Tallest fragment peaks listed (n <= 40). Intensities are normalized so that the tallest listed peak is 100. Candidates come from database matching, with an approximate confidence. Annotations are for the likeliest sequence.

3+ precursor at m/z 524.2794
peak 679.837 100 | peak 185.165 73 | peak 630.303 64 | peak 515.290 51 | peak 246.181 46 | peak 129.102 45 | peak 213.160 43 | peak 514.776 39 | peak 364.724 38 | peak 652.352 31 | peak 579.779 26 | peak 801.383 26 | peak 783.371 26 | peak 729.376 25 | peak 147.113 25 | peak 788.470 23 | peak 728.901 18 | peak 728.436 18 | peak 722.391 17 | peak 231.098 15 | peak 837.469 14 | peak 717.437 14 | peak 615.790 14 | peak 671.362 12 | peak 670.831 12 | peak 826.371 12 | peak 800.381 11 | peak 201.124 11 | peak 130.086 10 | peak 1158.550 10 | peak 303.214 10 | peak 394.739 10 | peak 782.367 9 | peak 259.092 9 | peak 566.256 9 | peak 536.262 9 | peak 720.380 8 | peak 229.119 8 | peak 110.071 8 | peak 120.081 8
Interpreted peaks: {"147.11": "y1", "303.21": "y2", "515.29": "y4", "652.35": "y5", "837.47": "y7", "536.26": "y9^2+", "1158.55": "y10", "579.78": "y10^2+", "630.30": "y11^2+", "679.84": "y12^2+", "729.38": "y13^2+", "213.16": "b2", "129.10": "y1-H2O", "130.09": "y1-NH3", "670.83": "y12-H2O^2+", "185.17": "a2", "201.12": "internal VT", "110.07": "imm H"}
Possible sequences:
- IVVTSCMGKHPDRK, 99%
Modified residues: none; Molecular formula: C66H115N21O19S2; Mass error: +2.8 ppm; Matched intensity: 59%; Bonds covered: 10 of 13; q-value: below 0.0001; Protein match: Large ribosomal subunit protein uL5 (rplE, B2UQM3); Taxon: Akkermansia muciniphila; Measured neutral mass: 1569.816 Da

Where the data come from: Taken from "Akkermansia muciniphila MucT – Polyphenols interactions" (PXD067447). The sample was sourced from Akkermansia muciniphila ATCC BAA-835. Experimental condition: strain: MucT (ATCC BAA-835); material: cells; medium: basal medium; treatment: vehicle control; time: 12 h. Digestion was done with trypsin. Acquisition details: instrument Orbitrap Exploris 480, fragmentation HCD.